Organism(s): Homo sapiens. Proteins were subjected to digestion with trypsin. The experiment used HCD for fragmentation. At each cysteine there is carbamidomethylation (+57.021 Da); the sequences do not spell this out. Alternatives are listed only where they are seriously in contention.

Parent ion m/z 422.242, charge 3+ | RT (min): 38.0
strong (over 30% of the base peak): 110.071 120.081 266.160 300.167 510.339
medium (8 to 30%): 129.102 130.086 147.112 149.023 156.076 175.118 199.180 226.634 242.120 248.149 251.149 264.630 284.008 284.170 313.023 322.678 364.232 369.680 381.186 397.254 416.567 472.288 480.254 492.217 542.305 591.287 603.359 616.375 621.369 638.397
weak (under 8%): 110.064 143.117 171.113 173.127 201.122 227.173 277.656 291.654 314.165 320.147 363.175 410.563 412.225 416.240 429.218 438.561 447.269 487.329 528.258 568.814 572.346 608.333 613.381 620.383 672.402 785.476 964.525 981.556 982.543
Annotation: 147.112 is y_1, 284.170 is y_2, 397.254 is y_3, 510.339 is y_4, 638.397 is y_5, 266.160 is b_2, 381.186 is b_3, 480.254 is b_4, 314.165 is b_5 2+, 981.556 is b_8, 129.102 is y_1-H2O, 130.086 is y_1-NH3, 621.369 is y_5-NH3, 248.149 is b_2-H2O, 363.175 is b_3-H2O, 369.680 is b_6-NH3 2+, 964.525 is b_8-NH3, 416.240 is precursor-H2O 3+, 416.567 is precursor-NH3 3+, 199.180 is LI-CO internal, 227.173 is LI internal, 251.149 is IH internal, 364.232 is LIH internal, 110.071 is immonium H, 120.081 is immonium F
Proposed peptide: HKDVFQLIHK
Confidence: 0.99
Not ruled out: -
PTMs: none; Calculated monoisotopic mass: 1263.7088 Da; Explained intensity: 53%; Taxon: Homo sapiens; Order not fixed by the main ion series: H1-K2